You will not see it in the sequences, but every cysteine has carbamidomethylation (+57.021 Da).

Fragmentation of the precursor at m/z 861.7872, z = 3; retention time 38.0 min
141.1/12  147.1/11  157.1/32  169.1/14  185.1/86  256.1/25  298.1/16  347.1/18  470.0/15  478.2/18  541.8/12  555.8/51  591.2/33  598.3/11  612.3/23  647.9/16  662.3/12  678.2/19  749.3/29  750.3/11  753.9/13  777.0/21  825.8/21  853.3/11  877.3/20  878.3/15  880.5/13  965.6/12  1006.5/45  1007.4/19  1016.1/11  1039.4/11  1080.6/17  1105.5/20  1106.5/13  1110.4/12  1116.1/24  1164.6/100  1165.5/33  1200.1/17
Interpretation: LAAPAETAVHFGEALVEQASLMSLK
Assignment confidence: almost certain, 99%
Molecular formula: C115H187N29O36S
Monoisotopic mass: 2582.3414 Da
Backbone bonds with an ion: 17 of 24
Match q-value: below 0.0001
Neutral mass: 2582.340 Da
Order taken from the database: L1-A2, A8-V9, H10-E13, A14-L15, S23-L24
Peak identities: y(22)++ = 1164.6, b(2) = 185.1, y(9) = 1006.5, y(5) = 591.2, a(2) = 157.1, y(7) = 749.3, b(3) = 256.1, y(21)++ = 1116.1, y(22)+++ = 777.0, y(8) = 877.3, y(10) = 1105.5, y(6) = 678.2, y(9) isotope = 1007.4, y(4) = 478.2, y(3) = 347.1, y(23)++ = 1200.1, y(20)++ = 1080.6, b(13)++ = 647.9, y(16)++ = 880.5, y(10) isotope = 1106.5, b(22)-NH3++ or b(22)-H2O++ = 1110.4, y(18)++ = 965.6, y(19)++ = 1016.1, y(7) isotope = 750.3, y(1) = 147.1

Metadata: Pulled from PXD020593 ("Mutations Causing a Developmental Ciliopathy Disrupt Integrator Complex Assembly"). Organisms in this study: Drosophila melanogaster and Homo sapiens. Sample details: strain: S2. Protein cleavage by trypsin. Instrument of acquisition: Orbitrap Fusion. Fragment tolerance: 0.5 m/z.